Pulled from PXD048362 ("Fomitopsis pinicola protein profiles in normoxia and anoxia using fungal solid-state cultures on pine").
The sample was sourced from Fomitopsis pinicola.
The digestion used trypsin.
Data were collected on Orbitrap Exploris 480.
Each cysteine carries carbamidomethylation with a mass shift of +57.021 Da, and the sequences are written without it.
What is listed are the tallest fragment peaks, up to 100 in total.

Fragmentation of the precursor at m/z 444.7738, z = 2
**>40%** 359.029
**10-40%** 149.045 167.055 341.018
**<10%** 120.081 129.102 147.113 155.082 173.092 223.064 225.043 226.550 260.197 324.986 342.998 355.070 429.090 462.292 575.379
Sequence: EAILTTLK [0.90]
Modifications: none; Chemical formula: C40H73N9O13; Bonds covered: 4 of 7; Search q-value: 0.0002; Protein match: Endoplasmic reticulum Ca-transporting P-type ATPase (FOMPIDRAFT_162650, S8E5Z6); Observed mass: 887.533 Da; Residues whose order the peaks leave open: E1-I3
Annotation: 575.379 (y5); 462.292 (y4); 129.102 (y1-H2O); 147.113 (y1); 173.092 (a2); 260.197 (y2)